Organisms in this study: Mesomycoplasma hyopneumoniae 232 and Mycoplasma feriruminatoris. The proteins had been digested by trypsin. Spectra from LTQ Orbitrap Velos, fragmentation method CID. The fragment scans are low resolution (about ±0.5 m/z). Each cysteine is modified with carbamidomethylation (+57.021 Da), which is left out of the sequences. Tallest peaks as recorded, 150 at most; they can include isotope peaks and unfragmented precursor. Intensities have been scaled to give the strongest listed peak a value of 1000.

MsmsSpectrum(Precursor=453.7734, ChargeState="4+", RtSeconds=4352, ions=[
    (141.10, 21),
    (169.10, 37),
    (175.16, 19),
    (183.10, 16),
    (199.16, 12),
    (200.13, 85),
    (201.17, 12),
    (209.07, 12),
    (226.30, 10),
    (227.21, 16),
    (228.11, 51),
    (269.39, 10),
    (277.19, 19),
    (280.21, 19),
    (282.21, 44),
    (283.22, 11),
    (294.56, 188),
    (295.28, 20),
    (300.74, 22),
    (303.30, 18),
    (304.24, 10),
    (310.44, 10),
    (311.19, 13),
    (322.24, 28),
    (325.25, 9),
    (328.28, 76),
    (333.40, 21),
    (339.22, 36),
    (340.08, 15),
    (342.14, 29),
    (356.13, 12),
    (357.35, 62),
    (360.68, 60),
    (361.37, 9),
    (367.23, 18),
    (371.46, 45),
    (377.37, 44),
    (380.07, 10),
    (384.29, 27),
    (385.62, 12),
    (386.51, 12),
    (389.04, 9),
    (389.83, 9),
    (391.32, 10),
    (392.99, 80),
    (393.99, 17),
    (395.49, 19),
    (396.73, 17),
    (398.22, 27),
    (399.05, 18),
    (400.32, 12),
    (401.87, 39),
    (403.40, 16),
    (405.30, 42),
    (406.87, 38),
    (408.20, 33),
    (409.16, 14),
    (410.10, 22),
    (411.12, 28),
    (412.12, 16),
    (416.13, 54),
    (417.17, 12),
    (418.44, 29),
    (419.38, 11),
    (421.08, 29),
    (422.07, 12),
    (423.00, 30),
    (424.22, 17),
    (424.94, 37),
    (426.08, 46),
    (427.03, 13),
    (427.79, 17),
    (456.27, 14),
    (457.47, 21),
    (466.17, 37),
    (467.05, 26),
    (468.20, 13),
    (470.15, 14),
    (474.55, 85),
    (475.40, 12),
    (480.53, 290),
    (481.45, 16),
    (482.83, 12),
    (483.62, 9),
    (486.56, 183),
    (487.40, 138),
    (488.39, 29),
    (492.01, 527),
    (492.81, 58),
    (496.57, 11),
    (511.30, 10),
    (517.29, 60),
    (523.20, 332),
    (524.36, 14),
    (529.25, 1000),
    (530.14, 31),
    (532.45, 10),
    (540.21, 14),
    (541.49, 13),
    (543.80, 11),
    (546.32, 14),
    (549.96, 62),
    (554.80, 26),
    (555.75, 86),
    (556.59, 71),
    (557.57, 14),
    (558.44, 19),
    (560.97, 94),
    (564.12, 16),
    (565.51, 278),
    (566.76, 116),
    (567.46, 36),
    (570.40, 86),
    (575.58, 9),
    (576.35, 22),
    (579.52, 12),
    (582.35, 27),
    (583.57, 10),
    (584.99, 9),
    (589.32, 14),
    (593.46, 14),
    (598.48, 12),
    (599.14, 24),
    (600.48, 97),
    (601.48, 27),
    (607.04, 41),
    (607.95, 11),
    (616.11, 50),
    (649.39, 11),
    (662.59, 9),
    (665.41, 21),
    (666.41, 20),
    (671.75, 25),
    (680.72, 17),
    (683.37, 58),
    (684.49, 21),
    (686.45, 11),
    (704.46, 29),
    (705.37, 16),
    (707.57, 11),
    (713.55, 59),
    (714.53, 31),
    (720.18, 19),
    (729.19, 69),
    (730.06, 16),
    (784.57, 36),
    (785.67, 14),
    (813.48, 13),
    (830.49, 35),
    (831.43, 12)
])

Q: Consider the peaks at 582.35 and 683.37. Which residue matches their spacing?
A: The residue matching the gap of 101.02 is threonine (T), residue mass 101.05.

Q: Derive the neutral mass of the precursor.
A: (m/z − 1.00728) × 4 = 1811.064 Da.

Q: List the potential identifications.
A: NIKPETFTPALIALKR
Estimated probability: 99%

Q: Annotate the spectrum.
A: 600.48 (y5); 713.55 (y6); 294.56 (y8^3); 492.01 (y9^2); 565.51 (y10^2); 486.56 (y13^3); 529.25 (y14^3); 228.11 (b2); 582.35 (b5); 683.37 (b6); 830.49 (b7); 480.53 (y13-H2O^3); 523.20 (y14-H2O^3); 200.13 (a2); 601.48 (y5+i); 684.49 (b6+i); 714.53 (y6+i); 831.43 (b7+i)

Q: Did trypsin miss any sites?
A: 1, namely after K15.

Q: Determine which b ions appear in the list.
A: b2, b5, b6 and b7.

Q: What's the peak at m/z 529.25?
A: Peak at m/z 529.25, assigned y14^3: the last 14 residues (KPETFTPALIALKR), charge 3+.

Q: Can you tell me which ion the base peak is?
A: Ion y14^3 is the peak at m/z 529.25: the last 14 residues (KPETFTPALIALKR), charge 3+.